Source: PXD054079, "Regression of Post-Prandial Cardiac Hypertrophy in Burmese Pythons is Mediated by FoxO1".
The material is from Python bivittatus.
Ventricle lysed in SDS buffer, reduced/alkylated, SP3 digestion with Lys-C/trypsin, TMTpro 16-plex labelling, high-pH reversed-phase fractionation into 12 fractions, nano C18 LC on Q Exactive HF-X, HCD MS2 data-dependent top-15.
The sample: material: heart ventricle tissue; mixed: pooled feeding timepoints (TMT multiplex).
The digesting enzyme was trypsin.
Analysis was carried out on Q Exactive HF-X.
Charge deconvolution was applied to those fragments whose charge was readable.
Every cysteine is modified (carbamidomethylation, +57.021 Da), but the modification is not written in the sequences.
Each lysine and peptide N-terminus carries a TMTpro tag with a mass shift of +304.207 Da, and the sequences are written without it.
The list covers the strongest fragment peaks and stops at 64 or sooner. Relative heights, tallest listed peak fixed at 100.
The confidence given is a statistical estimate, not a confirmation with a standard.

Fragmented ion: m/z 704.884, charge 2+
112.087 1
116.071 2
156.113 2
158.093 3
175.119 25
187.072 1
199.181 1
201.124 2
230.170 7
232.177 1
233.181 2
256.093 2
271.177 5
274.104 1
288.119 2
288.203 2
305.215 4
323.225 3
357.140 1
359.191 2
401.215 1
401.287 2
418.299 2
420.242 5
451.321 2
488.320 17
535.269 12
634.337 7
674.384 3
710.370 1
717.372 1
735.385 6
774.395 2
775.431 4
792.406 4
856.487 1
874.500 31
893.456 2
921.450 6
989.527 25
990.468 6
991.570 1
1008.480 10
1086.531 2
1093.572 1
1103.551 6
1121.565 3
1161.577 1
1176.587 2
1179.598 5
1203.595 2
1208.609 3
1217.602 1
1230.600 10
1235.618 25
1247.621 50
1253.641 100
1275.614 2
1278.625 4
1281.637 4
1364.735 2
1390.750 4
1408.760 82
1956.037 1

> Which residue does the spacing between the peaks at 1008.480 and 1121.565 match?
The separation is 113.085, consistent with leucine or isoleucine (L/I) at residue mass 113.084.

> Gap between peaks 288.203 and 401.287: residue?
The interval measures 113.084 and matches leucine or isoleucine (L/I), residue mass 113.084.

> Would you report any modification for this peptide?
No modifications to list.

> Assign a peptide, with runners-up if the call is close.
1) DDVTGESLIR	0.99

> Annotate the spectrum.
Imm-R-NH3 = 112.09 | y1-NH3 = 158.09 | y1 = 175.12 | int(GES-H2O) = 256.09 | y2-NH3 = 271.18 | int(GES) = 274.10 | int(TGE) = 288.12 | y2 = 288.20 | tag ion = 305.22 | y3 = 401.29 | b1 = 420.24 | y4 = 488.32 | b2 = 535.27 | b3 = 634.34 | y6 = 674.38 | b4-H2O = 717.37 | b4 = 735.39 | b5-H2O = 774.40 | y7 = 775.43 | b5 = 792.41 | y8-H2O = 856.49 | y8 = 874.50 | a6 = 893.46 | b6 = 921.45 | y9 = 989.53 | b7-H2O = 990.47 | b7 = 1008.48 | a8 = 1093.57 | b8-H2O = 1103.55 | b8 = 1121.57 | precursor = 1408.76

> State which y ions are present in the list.
y1, y2, y3, y4, y6, y7, y8 and y9.

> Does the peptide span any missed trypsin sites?
No missed cleavages.

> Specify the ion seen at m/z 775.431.
m/z 775.431 is identified as y7, representing the last 7 residues (TGESLIR), charge 1+.

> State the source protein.
Adenylate kinase 3 (AK2, A0A9F2RBZ2), residues 117 to 126.